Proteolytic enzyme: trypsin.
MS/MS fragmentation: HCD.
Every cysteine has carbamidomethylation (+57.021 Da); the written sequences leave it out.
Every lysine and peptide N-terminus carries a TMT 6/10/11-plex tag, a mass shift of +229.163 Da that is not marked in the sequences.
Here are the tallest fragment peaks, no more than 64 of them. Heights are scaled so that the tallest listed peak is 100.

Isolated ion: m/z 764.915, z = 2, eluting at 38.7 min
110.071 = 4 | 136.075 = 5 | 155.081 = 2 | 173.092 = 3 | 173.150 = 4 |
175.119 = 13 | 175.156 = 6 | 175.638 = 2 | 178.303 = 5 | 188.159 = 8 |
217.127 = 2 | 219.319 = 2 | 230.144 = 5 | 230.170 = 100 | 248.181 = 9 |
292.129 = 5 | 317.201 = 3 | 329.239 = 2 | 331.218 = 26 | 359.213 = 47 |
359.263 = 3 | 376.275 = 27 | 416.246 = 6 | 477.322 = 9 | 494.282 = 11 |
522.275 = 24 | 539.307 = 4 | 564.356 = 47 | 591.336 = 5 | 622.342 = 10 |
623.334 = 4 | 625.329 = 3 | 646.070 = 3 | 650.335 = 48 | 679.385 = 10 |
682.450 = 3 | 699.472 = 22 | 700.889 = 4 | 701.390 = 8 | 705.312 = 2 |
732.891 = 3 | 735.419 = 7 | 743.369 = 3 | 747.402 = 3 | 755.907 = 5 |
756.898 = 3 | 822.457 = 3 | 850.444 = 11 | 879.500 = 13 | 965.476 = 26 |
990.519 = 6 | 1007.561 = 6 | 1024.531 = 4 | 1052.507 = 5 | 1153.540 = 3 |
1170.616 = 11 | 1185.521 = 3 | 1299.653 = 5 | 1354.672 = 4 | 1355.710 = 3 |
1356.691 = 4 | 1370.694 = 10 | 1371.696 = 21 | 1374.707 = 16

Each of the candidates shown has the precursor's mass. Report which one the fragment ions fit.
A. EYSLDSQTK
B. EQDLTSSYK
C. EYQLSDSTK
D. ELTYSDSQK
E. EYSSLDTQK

C (EYQLSDSTK).

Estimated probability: 99%
Peak assignments:
- 136.075: immonium Y
- 230.170: whole tag
- 292.129: internal-YQ
- 331.218: a1
- 359.213: b1
- 376.275: y1
- 477.322: y2
- 494.282: a2
- 522.275: b2
- 564.356: y3
- 622.342: a3
- 650.335: b3
- 679.385: y4
- 755.907: precursor-H2O^2
- 822.457: a5
- 850.444: b5
- 879.500: y6
- 965.476: b6
- 990.519: y7-NH3
- 1007.561: y7
- 1052.507: b7
- 1170.616: y8